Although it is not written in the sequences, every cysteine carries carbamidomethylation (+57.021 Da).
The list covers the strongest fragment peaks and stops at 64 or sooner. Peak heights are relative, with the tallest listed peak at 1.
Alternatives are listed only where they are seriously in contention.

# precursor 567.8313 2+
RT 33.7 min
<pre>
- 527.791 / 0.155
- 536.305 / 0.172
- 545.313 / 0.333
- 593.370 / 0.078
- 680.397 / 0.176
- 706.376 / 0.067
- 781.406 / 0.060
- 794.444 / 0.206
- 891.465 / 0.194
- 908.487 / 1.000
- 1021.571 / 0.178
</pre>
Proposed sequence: LLNNSFVSIK [99%]
Molecular formula: C52H87N13O15; Monoisotopic mass: 1133.6445 Da; Mass error: +3.2 ppm; Matched intensity: 70%; Bond coverage: 5 of 9; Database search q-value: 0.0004; Observed mass: 1133.648 Da; Order not fixed by the main ion series: F6-K10
Peaks accounted for:
593.37: y5
680.40: y6
794.44: y7
891.47: y8-NH3
908.49: y8
1021.57: y9

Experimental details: Sampled organism(s): Arabidopsis thaliana. Sample conditions: strain: Col-0; time: 2.5 weeks growth; medium: soil, 16 hour photoperiod. Enzyme used for proteolysis: trypsin. The experiment used Q Exactive as its mass spectrometer.